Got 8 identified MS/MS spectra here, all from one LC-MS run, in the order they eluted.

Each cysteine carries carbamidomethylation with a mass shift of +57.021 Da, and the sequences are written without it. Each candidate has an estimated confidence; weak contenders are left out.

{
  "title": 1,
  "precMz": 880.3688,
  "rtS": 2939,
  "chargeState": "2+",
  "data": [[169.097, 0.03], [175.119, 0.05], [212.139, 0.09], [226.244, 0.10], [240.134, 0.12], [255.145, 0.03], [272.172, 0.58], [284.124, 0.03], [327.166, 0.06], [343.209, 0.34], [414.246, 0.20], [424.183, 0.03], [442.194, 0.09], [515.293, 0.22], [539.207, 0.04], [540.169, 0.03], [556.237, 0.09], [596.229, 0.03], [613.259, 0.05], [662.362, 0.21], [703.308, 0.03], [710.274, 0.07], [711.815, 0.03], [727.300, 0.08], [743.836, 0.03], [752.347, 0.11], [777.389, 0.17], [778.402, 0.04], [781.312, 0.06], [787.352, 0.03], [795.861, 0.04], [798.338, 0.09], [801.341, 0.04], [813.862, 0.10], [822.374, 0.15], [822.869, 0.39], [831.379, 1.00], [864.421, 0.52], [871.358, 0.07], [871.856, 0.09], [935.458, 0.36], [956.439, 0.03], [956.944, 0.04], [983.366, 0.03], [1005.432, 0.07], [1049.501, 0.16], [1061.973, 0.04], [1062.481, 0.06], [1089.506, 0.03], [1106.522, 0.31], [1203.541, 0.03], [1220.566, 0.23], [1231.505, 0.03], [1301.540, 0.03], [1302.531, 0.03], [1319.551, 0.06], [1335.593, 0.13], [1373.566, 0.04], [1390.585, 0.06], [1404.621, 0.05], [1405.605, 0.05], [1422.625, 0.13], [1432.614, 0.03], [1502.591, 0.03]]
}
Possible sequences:
#1 AS[Phospho]VSDNGNASDFTAAPR (strong, 85%)
#2 ASVS[Phospho]DNGNASDFTAAPR (very weak, 15%)
Identified fragments (best match):
175.12,y1
272.17,y2
343.21,y3
414.25,y4
515.29,y5
662.36,y6
777.39,y7
864.42,y8
935.46,y9
1049.50,y10
1106.52,y11
1220.57,y12
1335.59,y13
1422.63,y14
711.82,y14++
540.17,b5
255.15,y2-NH3
1089.51,y11-NH3
1203.54,y12-NH3
1404.62,y14-H2O
1405.61,y14-NH3
703.31,y14-NH3++
752.35,y15-H2O++
795.86,y16-H3PO4++
240.13,b3-H3PO4
327.17,b4-H3PO4
442.19,b5-H3PO4
556.24,b6-H3PO4
613.26,b7-H3PO4
727.30,b8-H3PO4
798.34,b9-H3PO4
1319.55,b14-H3PO4
1390.59,b15-H3PO4
831.38,prec-H3PO4++
871.36,prec-H2O++
871.86,prec-NH3++
169.10,AP internal

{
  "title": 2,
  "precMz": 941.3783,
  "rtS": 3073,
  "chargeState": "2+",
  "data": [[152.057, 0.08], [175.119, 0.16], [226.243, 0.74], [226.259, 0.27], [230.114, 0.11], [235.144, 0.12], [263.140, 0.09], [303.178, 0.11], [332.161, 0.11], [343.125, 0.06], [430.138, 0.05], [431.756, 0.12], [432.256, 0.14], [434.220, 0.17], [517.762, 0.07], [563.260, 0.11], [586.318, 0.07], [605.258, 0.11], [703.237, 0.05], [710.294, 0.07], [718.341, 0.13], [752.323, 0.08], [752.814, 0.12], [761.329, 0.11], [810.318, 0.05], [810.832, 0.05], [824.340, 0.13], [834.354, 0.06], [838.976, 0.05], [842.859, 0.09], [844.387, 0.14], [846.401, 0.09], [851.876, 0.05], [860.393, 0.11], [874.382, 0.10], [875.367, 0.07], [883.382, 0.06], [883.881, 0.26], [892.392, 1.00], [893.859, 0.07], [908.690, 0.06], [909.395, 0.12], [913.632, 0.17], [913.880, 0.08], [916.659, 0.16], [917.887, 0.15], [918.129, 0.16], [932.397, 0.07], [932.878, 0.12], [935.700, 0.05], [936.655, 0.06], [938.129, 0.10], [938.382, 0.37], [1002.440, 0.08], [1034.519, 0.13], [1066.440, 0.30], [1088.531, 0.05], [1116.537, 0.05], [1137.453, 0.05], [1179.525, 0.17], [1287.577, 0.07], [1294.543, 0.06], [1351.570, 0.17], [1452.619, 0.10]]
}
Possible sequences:
#1 VYS[Phospho]TGDLQNNM[Oxidation]EMQR (very strong, 98%)
Identified fragments:
175.12,y1
303.18,y2
434.22,y3
563.26,y4
710.29,y5
824.34,y6
938.38,y7
1066.44,y8
1179.53,y9
1294.54,y10
1351.57,y11
1452.62,y12
810.32,y13++
263.14,b2
430.14,b3
703.24,b6
874.38,y7-CH4SO
1002.44,y8-CH4SO
1287.58,y11-CH4SO
761.33,y13-H3PO4++
842.86,y14-H3PO4++
332.16,b3-H3PO4
605.26,b6-H3PO4
718.34,b7-H3PO4
846.40,b8-H3PO4
235.14,a2
892.39,prec-H3PO4++
932.88,prec-NH3++

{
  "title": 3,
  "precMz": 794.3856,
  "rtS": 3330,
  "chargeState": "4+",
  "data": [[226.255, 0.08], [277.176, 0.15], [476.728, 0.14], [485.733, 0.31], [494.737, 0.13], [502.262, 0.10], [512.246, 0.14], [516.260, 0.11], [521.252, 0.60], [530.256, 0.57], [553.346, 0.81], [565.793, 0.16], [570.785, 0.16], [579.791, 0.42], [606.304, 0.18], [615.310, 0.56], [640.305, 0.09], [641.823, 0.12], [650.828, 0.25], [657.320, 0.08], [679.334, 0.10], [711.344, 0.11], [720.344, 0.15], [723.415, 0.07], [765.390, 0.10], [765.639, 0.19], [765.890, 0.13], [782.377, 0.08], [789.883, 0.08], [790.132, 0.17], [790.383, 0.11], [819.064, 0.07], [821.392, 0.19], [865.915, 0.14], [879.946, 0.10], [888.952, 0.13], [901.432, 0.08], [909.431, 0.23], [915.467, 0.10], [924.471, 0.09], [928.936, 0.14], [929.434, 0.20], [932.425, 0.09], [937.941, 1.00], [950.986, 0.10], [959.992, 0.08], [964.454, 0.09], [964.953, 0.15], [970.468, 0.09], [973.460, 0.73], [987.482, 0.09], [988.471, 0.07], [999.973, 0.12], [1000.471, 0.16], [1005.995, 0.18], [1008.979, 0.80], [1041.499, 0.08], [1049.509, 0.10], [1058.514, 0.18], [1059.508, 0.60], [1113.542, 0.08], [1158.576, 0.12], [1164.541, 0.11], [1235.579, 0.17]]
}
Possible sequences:
#1 SQGTKPTGGSSAVAAGSSASHIASQQTS[Phospho]PPALR (very strong, 98%)
Identified fragments:
553.35,y5
277.18,y5++
720.34,y6
821.39,y7
1164.54,y10
1235.58,y11
865.92,y16++
909.43,y17++
937.94,y18++
973.46,y19++
1008.98,y20++
1058.51,y21++
502.26,b5
901.43,b10
988.47,b11
494.74,b11++
1059.51,b12
530.26,b12++
1158.58,b13
579.79,b13++
615.31,b14++
650.83,b15++
679.33,b16++
970.47,b22++
1006.00,b23++
1049.51,b24++
1113.54,b25++
819.06,b27+++
723.42,y7-H3PO4
932.43,y8-NH3
888.95,y18-H3PO4++
928.94,y18-H2O++
929.43,y18-NH3++
924.47,y19-H3PO4++
964.45,y19-H2O++
964.95,y19-NH3++
959.99,y20-H3PO4++
999.97,y20-H2O++
1000.47,y20-NH3++
485.73,b11-H2O++
1041.50,b12-H2O
521.25,b12-H2O++
570.79,b13-H2O++
606.30,b14-H2O++
641.82,b15-H2O++
789.88,prec-H2O++++
790.13,prec-NH3++++
790.38,prec-NH3++++ 13C

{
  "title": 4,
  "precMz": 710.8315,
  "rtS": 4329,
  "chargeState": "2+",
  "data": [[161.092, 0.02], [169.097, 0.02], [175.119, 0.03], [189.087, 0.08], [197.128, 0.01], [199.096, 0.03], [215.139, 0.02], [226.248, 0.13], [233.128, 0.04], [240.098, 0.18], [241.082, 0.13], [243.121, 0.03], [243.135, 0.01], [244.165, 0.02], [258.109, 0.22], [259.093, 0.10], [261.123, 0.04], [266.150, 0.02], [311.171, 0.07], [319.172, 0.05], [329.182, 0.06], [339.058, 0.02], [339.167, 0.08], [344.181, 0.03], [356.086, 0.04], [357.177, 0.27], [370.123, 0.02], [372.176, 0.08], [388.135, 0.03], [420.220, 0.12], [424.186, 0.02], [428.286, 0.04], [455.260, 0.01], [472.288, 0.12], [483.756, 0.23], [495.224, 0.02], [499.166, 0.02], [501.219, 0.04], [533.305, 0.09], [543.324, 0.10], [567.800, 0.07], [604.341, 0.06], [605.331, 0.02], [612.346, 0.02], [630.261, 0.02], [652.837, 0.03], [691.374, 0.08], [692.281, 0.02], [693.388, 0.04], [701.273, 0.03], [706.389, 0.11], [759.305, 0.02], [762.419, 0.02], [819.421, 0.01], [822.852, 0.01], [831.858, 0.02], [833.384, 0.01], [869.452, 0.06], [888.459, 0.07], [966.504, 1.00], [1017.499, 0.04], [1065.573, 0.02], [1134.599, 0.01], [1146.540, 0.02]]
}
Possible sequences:
#1 STS[Phospho]VPYYAPSIR (very strong, 98%)
Identified fragments:
175.12,y1
472.29,y4
543.32,y5
706.39,y6
869.45,y7
966.50,y8
483.76,y8++
1065.57,y9
189.09,b2
356.09,b3
455.26,y4-NH3
1134.60,y10-H3PO4
567.80,y10-H3PO4++
258.11,b3-H3PO4
357.18,b4-H3PO4
161.09,a2
169.10,AP internal
197.13,VP internal
233.13,PY-CO internal
261.12,PY internal
424.19,PYY internal
495.22,PYYA internal

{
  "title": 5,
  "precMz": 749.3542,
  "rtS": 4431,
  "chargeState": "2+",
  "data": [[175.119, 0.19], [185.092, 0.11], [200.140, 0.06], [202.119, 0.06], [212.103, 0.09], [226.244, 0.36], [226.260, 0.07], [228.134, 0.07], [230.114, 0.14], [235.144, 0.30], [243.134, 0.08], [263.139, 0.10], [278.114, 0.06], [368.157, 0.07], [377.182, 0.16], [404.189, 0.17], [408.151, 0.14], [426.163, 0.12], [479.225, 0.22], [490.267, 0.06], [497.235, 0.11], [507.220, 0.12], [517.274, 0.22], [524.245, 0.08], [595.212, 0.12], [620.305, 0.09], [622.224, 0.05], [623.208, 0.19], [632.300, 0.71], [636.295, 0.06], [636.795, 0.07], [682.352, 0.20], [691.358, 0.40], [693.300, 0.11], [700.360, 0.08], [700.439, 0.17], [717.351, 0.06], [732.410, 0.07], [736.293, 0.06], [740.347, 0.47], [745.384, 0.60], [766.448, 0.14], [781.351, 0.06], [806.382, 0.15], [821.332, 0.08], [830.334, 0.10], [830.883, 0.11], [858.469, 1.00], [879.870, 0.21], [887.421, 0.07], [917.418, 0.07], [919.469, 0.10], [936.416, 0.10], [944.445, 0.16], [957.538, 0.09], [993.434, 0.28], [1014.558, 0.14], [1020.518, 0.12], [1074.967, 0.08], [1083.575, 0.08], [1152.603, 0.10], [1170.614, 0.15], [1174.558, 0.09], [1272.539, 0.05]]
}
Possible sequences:
#1 QTSS[Phospho]GVLIDINDR (strong, 85%)
#2 QTS[Phospho]SGVLIDINDR (very weak, 15%)
Identified fragments (best match):
175.12,y1
404.19,y3
517.27,y4
632.30,y5
745.38,y6
858.47,y7
957.54,y8
1014.56,y9
230.11,b2
1083.58,y10-H3PO4
1170.61,y11-H3PO4
212.10,b2-H2O
622.22,b6-H2O
623.21,b6-NH3
736.29,b7-NH3
202.12,a2
700.36,prec-H3PO4++
740.35,prec-H2O++
200.14,IN-CO internal
228.13,IN internal

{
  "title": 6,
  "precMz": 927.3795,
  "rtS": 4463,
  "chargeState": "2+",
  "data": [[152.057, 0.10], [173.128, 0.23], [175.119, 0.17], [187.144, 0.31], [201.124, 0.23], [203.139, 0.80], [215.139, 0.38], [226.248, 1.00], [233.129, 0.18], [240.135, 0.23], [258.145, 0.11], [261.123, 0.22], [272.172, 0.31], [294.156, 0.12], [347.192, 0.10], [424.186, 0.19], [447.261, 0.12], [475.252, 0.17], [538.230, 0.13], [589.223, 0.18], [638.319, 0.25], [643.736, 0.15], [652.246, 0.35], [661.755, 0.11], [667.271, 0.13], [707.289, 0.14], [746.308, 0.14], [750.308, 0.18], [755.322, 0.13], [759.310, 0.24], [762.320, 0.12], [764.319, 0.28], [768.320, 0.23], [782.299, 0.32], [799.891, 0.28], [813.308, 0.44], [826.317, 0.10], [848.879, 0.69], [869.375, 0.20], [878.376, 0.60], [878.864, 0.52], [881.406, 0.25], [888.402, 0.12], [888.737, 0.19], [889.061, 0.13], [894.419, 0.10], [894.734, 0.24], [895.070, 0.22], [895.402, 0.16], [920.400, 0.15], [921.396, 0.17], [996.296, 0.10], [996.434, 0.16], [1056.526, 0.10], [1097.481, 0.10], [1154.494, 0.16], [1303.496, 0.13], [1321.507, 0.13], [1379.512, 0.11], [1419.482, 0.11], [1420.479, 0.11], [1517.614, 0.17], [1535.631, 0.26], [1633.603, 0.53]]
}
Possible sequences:
#1 LTPYYNEDTS[Phospho]DQGSIA (strong, 95%)
Identified fragments:
203.14,y2
347.19,y4
215.14,b2
475.25,b4
638.32,b5
881.41,b7
996.43,b8
1097.48,b9
1379.51,b11
1633.60,b14-H2O
187.14,a2
447.26,a4
240.14,GSI-H2O internal
258.15,GSI internal
424.19,PYY internal
538.23,PYYN internal
667.27,PYYNE internal
782.30,PYYNED internal

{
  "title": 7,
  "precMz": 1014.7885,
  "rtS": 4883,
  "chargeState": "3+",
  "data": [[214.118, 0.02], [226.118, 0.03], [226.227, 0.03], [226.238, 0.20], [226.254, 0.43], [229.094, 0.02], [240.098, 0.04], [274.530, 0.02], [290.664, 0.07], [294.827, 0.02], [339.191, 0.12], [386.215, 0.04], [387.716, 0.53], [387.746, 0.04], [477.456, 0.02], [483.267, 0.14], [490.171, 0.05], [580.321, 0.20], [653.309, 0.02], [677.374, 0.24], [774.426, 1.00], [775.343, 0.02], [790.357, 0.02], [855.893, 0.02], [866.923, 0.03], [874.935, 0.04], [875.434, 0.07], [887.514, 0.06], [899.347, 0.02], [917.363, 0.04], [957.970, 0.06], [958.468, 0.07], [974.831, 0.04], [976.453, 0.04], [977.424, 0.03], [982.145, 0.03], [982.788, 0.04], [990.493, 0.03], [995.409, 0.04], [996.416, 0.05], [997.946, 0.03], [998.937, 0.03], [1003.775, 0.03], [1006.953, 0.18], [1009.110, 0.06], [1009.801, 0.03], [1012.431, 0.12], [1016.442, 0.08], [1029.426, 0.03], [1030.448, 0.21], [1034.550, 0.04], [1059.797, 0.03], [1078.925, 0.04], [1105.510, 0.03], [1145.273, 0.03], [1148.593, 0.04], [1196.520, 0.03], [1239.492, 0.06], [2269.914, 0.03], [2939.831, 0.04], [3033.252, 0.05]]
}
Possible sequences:
#1 QQEGTDGSNLPS[Phospho]PQFNNNM[Oxidation]LPPPPPNR (strong, 90%)
Identified fragments:
386.22,y3
483.27,y4
580.32,y5
290.66,y5++
677.37,y6
339.19,y6++
774.43,y7
387.72,y7++
887.51,y8
1034.55,y9
1148.59,y10
874.94,y15++
1006.95,y17++
917.36,b9
1030.45,b10
957.97,y17-H3PO4++
997.95,y17-H2O++
240.10,b2-NH3
899.35,b9-H2O
1012.43,b10-H2O
1196.52,b12-H3PO4
1009.11,prec-NH3+++
226.12,PQ internal
229.09,NN internal
490.17,PS[Phospho]PQ internal
875.43,y15++ 13C
958.47,y17-H3PO4++ 13C

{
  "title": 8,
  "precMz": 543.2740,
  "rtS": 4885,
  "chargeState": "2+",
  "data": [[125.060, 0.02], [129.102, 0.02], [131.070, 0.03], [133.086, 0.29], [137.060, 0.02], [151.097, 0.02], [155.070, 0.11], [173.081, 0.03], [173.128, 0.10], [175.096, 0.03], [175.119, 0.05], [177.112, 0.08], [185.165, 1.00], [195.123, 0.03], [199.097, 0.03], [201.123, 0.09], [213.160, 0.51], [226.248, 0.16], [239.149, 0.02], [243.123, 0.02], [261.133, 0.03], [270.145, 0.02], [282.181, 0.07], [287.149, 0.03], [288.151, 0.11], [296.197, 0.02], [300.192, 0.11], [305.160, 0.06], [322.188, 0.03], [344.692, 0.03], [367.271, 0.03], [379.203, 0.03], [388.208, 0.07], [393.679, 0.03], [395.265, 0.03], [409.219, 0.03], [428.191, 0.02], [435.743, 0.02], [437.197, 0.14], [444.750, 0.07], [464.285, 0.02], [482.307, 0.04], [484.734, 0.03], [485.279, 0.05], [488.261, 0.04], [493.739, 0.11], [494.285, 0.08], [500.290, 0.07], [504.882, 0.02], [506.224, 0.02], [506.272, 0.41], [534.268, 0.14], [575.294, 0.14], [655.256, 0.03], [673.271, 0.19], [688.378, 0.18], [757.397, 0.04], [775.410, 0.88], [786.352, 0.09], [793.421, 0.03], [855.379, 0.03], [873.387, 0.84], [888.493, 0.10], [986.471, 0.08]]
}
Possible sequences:
#1 VLSLS[Phospho]PSFR (very strong, 99%)
Identified fragments:
175.12,y1
322.19,y2
409.22,y3
506.27,y4
673.27,y5
786.35,y6
393.68,y6++
873.39,y7
437.20,y7++
986.47,y8
493.74,y8++
213.16,b2
300.19,b3
305.16,y2-NH3
488.26,y4-H2O
575.29,y5-H3PO4
655.26,y5-H2O
288.15,y5-H3PO4++
688.38,y6-H3PO4
344.69,y6-H3PO4++
775.41,y7-H3PO4
855.38,y7-H2O
388.21,y7-H3PO4++
428.19,y7-H2O++
888.49,y8-H3PO4
444.75,y8-H3PO4++
484.73,y8-H2O++
282.18,b3-H2O
395.27,b4-H2O
185.17,a2
494.29,prec-H3PO4++
534.27,prec-H2O++
173.13,LS-CO internal
201.12,LS internal

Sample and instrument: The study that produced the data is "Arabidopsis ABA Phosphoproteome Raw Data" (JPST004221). The sample was obtained from Arabidopsis thaliana. Peptides were generated by digestion with trypsin. Run on Q Exactive, fragmented with HCD.